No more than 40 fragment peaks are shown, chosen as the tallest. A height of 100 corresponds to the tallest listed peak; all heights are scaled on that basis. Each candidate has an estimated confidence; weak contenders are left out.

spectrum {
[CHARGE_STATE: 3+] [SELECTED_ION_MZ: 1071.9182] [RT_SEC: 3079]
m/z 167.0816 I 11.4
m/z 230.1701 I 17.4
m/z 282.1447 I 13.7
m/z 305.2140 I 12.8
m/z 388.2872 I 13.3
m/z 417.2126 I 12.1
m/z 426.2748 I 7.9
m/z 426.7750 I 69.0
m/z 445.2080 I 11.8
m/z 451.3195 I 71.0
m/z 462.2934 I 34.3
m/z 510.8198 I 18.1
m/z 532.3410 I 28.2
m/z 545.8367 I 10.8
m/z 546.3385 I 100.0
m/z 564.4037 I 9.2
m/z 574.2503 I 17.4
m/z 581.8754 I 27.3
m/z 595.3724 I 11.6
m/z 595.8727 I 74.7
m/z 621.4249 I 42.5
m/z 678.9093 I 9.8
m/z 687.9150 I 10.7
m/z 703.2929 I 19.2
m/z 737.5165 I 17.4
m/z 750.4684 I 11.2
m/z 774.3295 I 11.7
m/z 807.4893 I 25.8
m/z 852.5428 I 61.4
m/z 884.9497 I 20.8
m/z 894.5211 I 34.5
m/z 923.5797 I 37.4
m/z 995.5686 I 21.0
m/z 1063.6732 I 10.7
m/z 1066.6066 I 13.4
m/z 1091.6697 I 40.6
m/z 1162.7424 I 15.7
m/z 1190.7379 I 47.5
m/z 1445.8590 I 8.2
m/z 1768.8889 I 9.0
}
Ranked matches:
1. [+304.2071]-K[+304.2071]DAPAVPSAPPSYEEATSGEGLK[+304.2071] (99%)
Mods: a TMTpro tag on the N-terminus, a TMTpro tag on K1 and a TMTpro tag on K23 | Molecular formula: C124[13C]21H232N28[15N]6O46 | Calculated mass: 3212.7387 Da | Explained intensity: 85% | Source protein: Protein lifeguard 2 (Faim2, O88407) | Position in protein: 26-48 | Protein's organism: Rattus norvegicus
Peaks accounted for:
mz,ion
546.3385,b(5) 2+
595.8727,b(6) 2+
451.3195,y(1)
426.7750,b(2) 2+
852.5428,b(2)
1190.7379,b(6)
621.4249,y(3)
1091.6697,b(5)
923.5797,b(3)
894.5211,y(6)
462.2934,b(3) 2+
807.4893,y(5)
995.5686,y(7)
884.9497,y(14) 2+
703.2929,internal-PPSYEE
510.8198,b(4) 2+
574.2503,internal-PPSYE
737.5165,b(1)
1162.7424,a(6)
282.1447,internal-PPS
1066.6066,y(8)
305.2140,tag ion
445.2080,internal-PPSY
750.4684,y(4)
1063.6732,a(5)
687.9150,b(8) 2+
678.9093,b(8)-H2O 2+
564.4037,y(2)
1768.8889,y(14)
1445.8590,b(9)

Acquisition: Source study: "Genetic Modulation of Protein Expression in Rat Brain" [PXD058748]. Sample organism: Rattus norvegicus. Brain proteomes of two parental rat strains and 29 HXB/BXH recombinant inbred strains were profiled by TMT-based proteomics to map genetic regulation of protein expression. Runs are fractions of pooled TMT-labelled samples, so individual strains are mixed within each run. Recorded for this sample: material: whole brain. Enzymatic digestion was performed using trypsin. Note that the data were acquired on Orbitrap Fusion with HCD fragmentation.